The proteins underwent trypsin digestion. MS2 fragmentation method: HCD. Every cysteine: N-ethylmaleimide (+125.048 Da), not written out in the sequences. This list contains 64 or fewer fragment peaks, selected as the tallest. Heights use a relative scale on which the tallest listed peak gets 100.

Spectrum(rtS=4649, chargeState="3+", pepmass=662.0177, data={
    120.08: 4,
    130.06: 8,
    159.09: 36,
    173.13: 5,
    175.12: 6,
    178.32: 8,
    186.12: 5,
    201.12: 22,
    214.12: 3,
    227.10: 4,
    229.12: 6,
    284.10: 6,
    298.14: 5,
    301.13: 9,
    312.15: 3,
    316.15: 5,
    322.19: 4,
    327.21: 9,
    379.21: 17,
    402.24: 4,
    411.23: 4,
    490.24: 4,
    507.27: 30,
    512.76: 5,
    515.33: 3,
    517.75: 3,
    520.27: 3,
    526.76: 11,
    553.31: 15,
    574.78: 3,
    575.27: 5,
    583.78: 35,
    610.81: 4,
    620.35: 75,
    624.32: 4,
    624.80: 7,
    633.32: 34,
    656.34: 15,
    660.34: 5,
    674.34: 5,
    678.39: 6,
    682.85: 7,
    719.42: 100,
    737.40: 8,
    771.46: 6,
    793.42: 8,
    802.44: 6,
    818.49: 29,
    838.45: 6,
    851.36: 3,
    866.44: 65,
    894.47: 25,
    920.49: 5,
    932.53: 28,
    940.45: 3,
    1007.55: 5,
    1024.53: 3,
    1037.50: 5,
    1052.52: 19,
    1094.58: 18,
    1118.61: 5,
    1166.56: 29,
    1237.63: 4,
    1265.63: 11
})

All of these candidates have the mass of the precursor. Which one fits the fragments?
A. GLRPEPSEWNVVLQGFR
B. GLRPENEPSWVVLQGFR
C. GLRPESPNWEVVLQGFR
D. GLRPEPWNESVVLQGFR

Which one? A, GLRPEPSEWNVVLQGFR. Number of matched b and y ions: 20 for A, 14 for B, 16 for C and 14 for D.

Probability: 0.99
What each peak is: 719.42: y_6, 620.35: y_5, 866.44: b_8, 159.09: imm. W, 583.78: b_10 2+, 633.32: b_11 2+, 507.27: y_4, 1166.56: b_10, 818.49: y_7, 932.53: y_8, 1052.52: b_9, 379.21: y_3, 553.31: b_5, 656.34: prec-NH3 3+, 526.76: b_9 2+, 1265.63: b_11, 327.21: b_3, 301.13: WN internal, 737.40: b_7, 682.85: b_12 2+, 624.80: b_11-NH3 2+, 175.12: y_1, 575.27: b_10-NH3 2+, 1118.61: y_9, 186.12: NV-CO internal, 674.34: b_12-NH3 2+, 490.24: y_4-NH3, 1237.63: a_11, 624.32: b_11-H2O 2+, 120.08: imm. F, 227.10: PE internal, 322.19: y_2, 1024.53: a_9, 214.12: NV internal